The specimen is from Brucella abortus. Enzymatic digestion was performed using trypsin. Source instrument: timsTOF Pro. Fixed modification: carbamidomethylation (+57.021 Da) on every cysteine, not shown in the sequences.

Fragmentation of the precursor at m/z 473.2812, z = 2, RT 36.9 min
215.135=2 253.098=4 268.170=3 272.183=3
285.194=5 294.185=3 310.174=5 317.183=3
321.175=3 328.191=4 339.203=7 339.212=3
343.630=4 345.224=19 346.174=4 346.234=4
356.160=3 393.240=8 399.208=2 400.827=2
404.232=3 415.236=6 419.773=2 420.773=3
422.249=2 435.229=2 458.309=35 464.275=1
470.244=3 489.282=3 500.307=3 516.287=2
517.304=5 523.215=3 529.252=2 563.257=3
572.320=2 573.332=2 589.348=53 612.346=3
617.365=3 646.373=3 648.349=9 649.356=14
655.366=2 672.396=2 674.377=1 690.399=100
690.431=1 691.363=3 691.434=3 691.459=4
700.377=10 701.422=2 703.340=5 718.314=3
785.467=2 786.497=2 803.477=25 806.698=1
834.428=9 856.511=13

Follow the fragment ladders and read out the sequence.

The precursor appears at m/z 473.2812 with charge 2+; its neutral mass is 944.548 Da.

In the y series, reading runs from the C-terminus and begins at water plus a proton (19.018):
y 345.224: +326.206 = an unread stretch
y 458.309: +113.085 = L/I
y 589.348: +131.039 = M
y 690.399: +101.051 = T
y 803.477: +113.078 = L/I
Intact peptide (MH+) less the final y ion: 142.08 = a gap consistent with A + A

Sequence with mass gaps: (142.08 Da)LTML(326.206 Da). Leu and Ile weigh the same, so both are written L.

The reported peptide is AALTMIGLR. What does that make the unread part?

142.08 Da is AA, whose residues add up to 142.074.
326.206 Da is GLR, whose residues add up to 326.207.
Its calculated mass is 944.548 Da, and the precursor gives 944.548.

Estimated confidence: firm, 99%
Peak labels: b4-H2O at 339.20, y3 at 345.22, y7-H2O^2 at 393.24, internal MIGL at 415.24, y4 at 458.31, parent-H2O^2 at 464.28, b5-H2O at 470.24, y5-NH3 at 572.32, y5 at 589.35, y6 at 690.40, y7-H2O at 785.47, y7 at 803.48, y8-H2O at 856.51